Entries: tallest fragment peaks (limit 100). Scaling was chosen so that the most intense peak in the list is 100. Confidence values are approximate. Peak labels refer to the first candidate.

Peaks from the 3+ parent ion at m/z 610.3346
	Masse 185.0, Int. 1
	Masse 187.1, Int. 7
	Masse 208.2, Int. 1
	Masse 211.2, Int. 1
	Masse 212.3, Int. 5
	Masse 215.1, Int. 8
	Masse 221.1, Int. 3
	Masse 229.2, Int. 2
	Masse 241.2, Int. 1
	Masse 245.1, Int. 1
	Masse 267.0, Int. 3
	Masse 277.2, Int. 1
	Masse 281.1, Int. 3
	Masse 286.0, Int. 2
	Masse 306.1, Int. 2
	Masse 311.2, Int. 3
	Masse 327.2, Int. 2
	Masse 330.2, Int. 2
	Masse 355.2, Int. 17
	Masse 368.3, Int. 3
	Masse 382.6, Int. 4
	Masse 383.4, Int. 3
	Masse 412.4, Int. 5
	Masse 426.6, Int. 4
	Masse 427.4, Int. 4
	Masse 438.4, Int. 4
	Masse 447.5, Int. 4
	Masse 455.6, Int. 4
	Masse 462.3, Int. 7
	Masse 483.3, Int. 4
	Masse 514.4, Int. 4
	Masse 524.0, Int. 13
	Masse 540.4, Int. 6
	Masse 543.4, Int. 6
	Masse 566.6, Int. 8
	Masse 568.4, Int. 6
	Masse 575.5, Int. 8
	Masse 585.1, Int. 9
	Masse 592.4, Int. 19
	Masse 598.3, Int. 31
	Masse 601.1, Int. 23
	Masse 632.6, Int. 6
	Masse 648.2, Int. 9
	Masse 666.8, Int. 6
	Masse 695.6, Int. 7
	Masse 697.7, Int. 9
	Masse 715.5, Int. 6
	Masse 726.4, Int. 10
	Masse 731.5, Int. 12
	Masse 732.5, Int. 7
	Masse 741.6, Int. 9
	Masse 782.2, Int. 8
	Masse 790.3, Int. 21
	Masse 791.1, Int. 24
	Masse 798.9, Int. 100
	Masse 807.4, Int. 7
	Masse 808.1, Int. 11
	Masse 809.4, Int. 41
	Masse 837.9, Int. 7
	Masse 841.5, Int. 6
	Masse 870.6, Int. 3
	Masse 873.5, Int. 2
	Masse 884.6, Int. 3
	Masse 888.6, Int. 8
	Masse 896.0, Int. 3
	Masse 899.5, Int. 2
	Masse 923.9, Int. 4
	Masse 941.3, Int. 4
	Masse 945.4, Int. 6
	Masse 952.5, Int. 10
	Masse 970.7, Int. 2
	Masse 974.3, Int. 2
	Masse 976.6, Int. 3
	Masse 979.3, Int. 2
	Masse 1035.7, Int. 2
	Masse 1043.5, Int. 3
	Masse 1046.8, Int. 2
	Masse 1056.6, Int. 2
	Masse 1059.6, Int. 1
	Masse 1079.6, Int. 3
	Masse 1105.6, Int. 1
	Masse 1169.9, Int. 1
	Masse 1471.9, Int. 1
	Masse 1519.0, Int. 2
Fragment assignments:
m/z 212.3: y(2) +GK(+8)
m/z 311.2: y(3) +V
m/z 368.3: y(4) +G
m/z 568.4: y(6) +LS
m/z 726.4: y(8) +GT
m/z 884.6: y(10) +TG
m/z 585.1: y(14)^2
m/z 808.1: y(18)^2
m/z 215.1: b(2) +TI
m/z 330.2: b(3) +D
m/z 888.6: b(9)
m/z 945.4: b(10) +G
m/z 524.0: b(11)^2 +T
m/z 731.5: b(16)^2
m/z 1519.0: b(17) +G
m/z 809.4: b(18)^2 +V
m/z 837.9: b(19)^2 +G
m/z 438.4: y(5)-NH3
m/z 741.6: y(17)-H2O^2
m/z 798.9: y(18)-H2O^2
m/z 870.6: b(9)-H2O
m/z 543.4: b(12)-H2O^2
Matches:
* TIDAFLAGVGTGGTLSGVGK(+8): 99%
Formula: C74[13C]6H133N19[15N]2O27
Precursor mass error: -0.1 ppm
Share of listed intensity explained: 44%
Protein match: Cysteine synthase (cysK, P63870)
Species: Staphylococcus aureus
Order taken from the database: T1-I2, A4-L6, A7-V9, G13-T14, L15-S16

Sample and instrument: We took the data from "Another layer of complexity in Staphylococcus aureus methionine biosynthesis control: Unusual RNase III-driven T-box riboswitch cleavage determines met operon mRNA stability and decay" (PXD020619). The origin of the sample is Staphylococcus aureus subsp. aureus str. Newman. Digestion of the proteins employed trypsin. Fragment tolerance: 0.5 m/z.